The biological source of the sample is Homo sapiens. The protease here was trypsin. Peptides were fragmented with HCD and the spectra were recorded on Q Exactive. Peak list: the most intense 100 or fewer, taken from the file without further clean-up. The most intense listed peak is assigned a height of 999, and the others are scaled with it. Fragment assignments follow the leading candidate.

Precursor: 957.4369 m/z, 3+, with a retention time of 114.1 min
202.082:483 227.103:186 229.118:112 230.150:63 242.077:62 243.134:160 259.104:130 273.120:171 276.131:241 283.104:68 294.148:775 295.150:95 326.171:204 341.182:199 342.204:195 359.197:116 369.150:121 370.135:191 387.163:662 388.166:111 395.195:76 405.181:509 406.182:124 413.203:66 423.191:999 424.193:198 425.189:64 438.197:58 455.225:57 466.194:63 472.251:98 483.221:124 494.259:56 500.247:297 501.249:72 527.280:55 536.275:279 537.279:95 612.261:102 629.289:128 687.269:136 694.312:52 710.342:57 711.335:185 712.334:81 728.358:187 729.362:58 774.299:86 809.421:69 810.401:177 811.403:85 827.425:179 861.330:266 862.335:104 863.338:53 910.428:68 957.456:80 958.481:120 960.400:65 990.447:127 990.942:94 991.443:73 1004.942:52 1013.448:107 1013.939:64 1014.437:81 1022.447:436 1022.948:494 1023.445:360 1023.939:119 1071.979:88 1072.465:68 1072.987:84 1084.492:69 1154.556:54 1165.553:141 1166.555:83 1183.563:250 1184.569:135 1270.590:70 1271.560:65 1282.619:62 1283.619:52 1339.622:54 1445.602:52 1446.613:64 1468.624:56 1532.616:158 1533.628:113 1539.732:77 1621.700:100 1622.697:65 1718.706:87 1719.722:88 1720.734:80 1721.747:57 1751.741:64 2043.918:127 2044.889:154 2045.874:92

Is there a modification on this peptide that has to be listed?
Yes: trioxidation on C23 and oxidation on M26.

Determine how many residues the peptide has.
27 amino acid residues.

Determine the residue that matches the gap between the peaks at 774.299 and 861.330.
gap=87.031; residue=serine (S); residue mass=87.032

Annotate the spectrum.
ion	m/z
y3	423.191
y2	294.148
b4	387.163
y3-H2O	405.181
y19 2+ iso1	1022.948
b2	202.082
y19 2+	1022.447
y19 2+ iso2	1023.445
b5	500.247
y4	536.275
y7	861.330
int(VPE)	326.171
y3 iso1	424.193
int(IEV)	342.204
b4-NH3	370.135
b7	728.358
int(PE)	227.103
b7-NH3	711.335
b8	827.425
b8-NH3	810.401
int(SGQ)	273.120
int(IE)	243.134
y14	1532.616
y5	687.269
b3	259.104
b6	629.289
y19-CH4SO 2+	990.447
b5-NH3	483.221
y3-H2O iso1	406.182
b4-H2O	369.150
y19 2+ iso3	1023.939
y14 iso1	1533.628
int(EV)	229.118
b4 iso1	388.166
y19-H2O 2+	1013.448
y7 iso1	862.335
b6-NH3	612.261
a5	472.251
y4 iso1	537.279
y2 iso1	295.150
y19-CH4SO 2+ iso1	990.942
y20 2+	1071.979
y6	774.299
b8-NH3 iso1	811.403
b7-NH3 iso1	712.334
y19-CH4SO 2+ iso2	991.443
b5 iso1	501.249
b8-H2O	809.421
int(PEVS)	413.203
y8	960.400
y2-CH4SO	230.150
b3-NH3	242.077
b7 iso1	729.362
b7-H2O	710.342
y14-CH4SO	1468.624
y7 iso2	863.338

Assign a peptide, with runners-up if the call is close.
NSGQIEVVPEVSVSSSHSSVSSC[Trioxidation]LEM[Oxidation]K
Chance of being right: 90%
Not ruled out: none in contention

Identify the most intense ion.
That's y3 at m/z 423.191, in other words the last 3 residues (EMK), charge 1+.